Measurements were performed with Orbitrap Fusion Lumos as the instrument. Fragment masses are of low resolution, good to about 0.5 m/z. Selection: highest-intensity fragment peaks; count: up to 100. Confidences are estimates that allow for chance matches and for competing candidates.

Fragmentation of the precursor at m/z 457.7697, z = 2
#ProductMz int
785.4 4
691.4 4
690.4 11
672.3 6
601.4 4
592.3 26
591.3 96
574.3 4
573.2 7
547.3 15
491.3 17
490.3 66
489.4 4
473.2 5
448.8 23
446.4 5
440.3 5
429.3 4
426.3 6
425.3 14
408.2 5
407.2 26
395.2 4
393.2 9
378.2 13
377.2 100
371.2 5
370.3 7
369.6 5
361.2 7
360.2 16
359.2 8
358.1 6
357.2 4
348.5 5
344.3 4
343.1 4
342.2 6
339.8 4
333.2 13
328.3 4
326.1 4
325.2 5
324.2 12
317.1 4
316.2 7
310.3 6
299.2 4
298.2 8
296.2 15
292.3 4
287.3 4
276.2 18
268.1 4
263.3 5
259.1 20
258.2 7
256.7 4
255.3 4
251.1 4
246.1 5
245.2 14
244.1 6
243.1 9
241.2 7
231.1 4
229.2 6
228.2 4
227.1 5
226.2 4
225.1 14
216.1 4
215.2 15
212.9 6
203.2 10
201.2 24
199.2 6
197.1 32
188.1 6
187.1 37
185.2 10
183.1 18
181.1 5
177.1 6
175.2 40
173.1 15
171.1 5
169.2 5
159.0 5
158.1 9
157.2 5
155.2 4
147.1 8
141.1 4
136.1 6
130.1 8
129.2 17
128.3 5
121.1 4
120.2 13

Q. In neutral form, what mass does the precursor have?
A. Using (m/z − 1.00728) × 2, the mass is 913.525 Da.

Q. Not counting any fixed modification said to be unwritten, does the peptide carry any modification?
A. Affirmative: ammonia loss on the N-terminus.

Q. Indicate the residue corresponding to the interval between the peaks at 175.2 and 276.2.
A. The gap equals 101.0 and corresponds to threonine (T), which has a residue mass of 101.0.

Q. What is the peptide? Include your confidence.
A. [Ammonia-loss]-QLVTITTR, 99%

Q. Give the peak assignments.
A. 158.1 y1-NH3, 175.2 y1, 197.1 a2, 225.1 b2, 258.2 y2-H2O, 259.1 y2-NH3, 276.2 y2, 296.2 a3, 324.2 b3, 359.2 y3-H2O, 377.2 y3, 378.2 y3 iso1, 407.2 b4-H2O, 425.3 b4, 448.8 precursor-H2O 2+, 473.2 y4-NH3, 490.3 y4, 491.3 y4 iso1, 591.3 y5, 592.3 y5 iso1, 690.4 y6, 691.4 y6 iso1

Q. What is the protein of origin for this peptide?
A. ARF GTPase-activating protein GIT1 (Git1, Q68FF6), residues 759 to 766.

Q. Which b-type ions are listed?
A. b2, b3 and b4.

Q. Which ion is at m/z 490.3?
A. m/z 490.3 is labelled y4, which refers to the last 4 residues (ITTR), charge 1+.

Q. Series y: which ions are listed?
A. y1, y2, y3, y4, y5 and y6.